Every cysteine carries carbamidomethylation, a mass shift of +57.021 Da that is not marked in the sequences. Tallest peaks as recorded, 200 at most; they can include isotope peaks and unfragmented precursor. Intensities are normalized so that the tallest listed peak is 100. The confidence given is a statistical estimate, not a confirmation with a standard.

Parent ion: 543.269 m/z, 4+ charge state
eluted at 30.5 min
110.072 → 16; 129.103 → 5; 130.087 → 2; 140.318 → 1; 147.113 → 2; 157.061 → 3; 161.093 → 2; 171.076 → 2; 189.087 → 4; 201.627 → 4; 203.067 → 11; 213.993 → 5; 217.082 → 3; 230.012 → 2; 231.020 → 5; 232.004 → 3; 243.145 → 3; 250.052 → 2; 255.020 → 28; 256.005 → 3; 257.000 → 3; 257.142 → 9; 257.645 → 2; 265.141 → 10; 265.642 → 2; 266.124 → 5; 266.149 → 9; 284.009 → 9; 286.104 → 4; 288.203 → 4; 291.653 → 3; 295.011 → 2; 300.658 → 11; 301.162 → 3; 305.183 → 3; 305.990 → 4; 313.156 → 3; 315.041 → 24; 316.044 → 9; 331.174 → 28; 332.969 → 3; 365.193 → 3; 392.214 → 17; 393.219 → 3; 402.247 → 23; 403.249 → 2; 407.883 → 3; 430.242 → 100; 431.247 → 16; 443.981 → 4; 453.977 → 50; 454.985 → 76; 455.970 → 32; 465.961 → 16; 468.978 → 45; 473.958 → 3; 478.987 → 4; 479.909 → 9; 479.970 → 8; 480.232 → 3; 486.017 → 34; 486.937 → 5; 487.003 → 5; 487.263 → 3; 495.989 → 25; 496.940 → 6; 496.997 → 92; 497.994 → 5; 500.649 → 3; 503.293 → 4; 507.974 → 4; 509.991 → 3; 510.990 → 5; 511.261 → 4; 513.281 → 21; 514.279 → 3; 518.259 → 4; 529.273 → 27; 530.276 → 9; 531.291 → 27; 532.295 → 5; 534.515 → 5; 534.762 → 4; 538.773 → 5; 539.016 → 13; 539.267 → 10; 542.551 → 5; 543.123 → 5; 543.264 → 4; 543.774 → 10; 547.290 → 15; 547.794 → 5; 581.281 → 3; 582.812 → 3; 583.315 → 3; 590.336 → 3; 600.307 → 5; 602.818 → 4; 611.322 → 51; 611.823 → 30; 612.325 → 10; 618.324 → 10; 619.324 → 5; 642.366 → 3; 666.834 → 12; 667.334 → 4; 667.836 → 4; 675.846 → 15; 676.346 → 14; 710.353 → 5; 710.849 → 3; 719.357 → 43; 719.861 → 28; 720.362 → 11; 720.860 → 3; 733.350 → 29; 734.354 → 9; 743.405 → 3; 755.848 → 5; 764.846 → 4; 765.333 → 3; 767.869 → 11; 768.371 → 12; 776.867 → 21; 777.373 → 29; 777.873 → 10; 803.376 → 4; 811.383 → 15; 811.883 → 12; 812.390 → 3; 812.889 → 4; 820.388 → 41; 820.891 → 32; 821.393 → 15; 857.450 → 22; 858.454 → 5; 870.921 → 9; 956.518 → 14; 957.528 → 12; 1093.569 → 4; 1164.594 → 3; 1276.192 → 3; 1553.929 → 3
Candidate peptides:
1. RSSVTSDSEGAHVNTLHSGTK: 99%
Explained intensity: 61% | Observed mass: 2169.047 Da
Ion assignments: 147.113 y1, 305.183 y3, 392.214 y4, 529.273 y5, 265.141 y5++, 642.366 y6, 743.405 y7, 857.450 y8, 956.518 y9, 1093.569 y10, 547.290 y10++, 365.193 y10+++, 582.812 y11++, 611.322 y12++, 407.883 y12+++, 675.846 y13++, 719.357 y14++, 479.909 y14+++, 776.867 y15++, 518.259 y15+++, 870.921 y17++, 331.174 b3, 430.242 b4, 531.291 b5, 266.149 b5++, 618.324 b6, 733.350 b7, 820.388 b8, 764.846 b15++, 129.103 y1-H2O, 130.087 y1-NH3, 511.261 y5-H2O, 602.818 y12-NH3++, 666.834 y13-H2O++, 710.353 y14-H2O++, 767.869 y15-H2O++, 768.371 y15-NH3++, 811.383 y16-H2O++, 513.281 b5-H2O, 257.142 b5-H2O++, 600.307 b6-H2O, 300.658 b6-H2O++, 755.848 b15-H2O++, 402.247 a4, 503.293 a5, 538.773 precursor-H2O++++, 539.016 precursor-NH3++++, 161.093 int TS-CO, 171.076 int TS-H2O, 189.087 int TS, 203.067 int SD, 217.082 int SE, 266.124 int GAH, 110.072 imm H, 257.645 b5-H2O++ 13C, 265.642 y5++ 13C, 301.162 b6-H2O++ 13C, 393.219 y4 13C, 403.249 a4 13C, 431.247 b4 13C, 530.276 y5 13C, 532.295 b5 13C, 539.267 precursor-NH3++++ 13C, 547.794 y10++ 13C, 583.315 y11++ 13C, 611.823 y12++ 13C, 612.325 y12++ 13C2, 619.324 b6 13C, 667.334 y13-H2O++ 13C, 667.836 y13-H2O++ 13C2, 676.346 y13++ 13C, 710.849 y14-H2O++ 13C, 719.861 y14++ 13C, 720.362 y14++ 13C2, 720.860 y14++ 13C3, 734.354 b7 13C, 777.373 y15++ 13C, 777.873 y15++ 13C2, 811.883 y16-H2O++ 13C, 812.390 y16-H2O++ 13C2, 812.889 y16-H2O++ 13C3, 821.393 b8 13C, 858.454 y8 13C, 957.528 y9 13C

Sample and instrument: Sample organism: Homo sapiens. Tandem mass spectra were obtained by HCD.